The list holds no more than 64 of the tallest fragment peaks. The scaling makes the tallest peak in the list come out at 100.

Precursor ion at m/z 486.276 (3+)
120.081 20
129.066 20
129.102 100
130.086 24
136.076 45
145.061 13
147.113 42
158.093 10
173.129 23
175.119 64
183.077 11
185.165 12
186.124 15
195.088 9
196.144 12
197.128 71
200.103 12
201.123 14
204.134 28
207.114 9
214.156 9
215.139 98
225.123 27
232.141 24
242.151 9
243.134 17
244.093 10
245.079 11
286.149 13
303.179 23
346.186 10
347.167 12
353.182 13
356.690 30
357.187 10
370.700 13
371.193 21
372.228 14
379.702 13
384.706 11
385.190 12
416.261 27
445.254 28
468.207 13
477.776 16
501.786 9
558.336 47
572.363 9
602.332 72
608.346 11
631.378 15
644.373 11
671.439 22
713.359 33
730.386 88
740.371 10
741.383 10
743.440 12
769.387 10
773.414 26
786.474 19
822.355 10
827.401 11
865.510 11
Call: QLVNHGHILVNGR, probability 0.99
Mods: none
Theoretical neutral mass: 1455.8059 Da
Cleavages seen: 8 of 12
Protein match: Small ribosomal subunit protein uS4c (rps4, P56799)
Protein positions: 109-121
Neutral mass: 1455.806 Da
Order taken from the database: Q1-L2, V3-N4, G6-I8
Matched peaks: 158.093 [y(1)-NH3], 175.119 [y(1)], 214.156 [a(2)], 225.123 [b(2)-NH3], 232.141 [y(2)], 242.151 [b(2)], 346.186 [y(3)], 385.190 [b(7)-NH3^2], 445.254 [y(4)], 501.786 [y(9)^2], 558.336 [y(5)], 608.346 [y(11)^2], 769.387 [b(7)-NH3], 865.510 [y(8)]

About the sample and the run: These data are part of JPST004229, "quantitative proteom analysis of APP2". The origin of the sample is Arabidopsis thaliana. The protease here was trypsin. Instrument used: Orbitrap Exploris 480. Fragmentation used: HCD.